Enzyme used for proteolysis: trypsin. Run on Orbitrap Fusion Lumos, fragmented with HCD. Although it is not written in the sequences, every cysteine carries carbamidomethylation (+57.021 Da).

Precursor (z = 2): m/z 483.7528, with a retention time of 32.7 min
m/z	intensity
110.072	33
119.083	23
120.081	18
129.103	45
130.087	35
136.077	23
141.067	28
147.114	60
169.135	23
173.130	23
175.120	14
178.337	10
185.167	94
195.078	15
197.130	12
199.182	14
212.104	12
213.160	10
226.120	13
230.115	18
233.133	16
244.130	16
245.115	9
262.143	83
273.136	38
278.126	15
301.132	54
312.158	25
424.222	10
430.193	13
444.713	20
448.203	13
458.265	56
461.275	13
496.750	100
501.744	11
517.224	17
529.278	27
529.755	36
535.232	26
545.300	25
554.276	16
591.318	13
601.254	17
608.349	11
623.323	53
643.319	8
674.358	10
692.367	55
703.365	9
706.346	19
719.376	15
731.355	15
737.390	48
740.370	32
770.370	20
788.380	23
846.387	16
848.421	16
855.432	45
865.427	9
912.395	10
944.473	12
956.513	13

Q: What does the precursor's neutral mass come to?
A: Take the m/z, subtract 1.00728, multiply what remains by 2, and you get 965.491 Da.

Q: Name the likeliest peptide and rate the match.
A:
1) TQEFNSLK [99%]

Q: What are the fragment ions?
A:
120.081 → imm. F
129.103 → y1-H2O
130.087 → y1-NH3
147.114 → y1
212.104 → b2-H2O
230.115 → b2
424.222 → y7-H2O²⁺
461.275 → y4
591.318 → y5-NH3
608.349 → y5
719.376 → y6-H2O
737.390 → y6
848.421 → y7-NH3

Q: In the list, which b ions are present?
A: b2.

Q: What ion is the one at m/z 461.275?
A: That's y4 at m/z 461.275, in other words the last 4 residues (NSLK), charge 1+.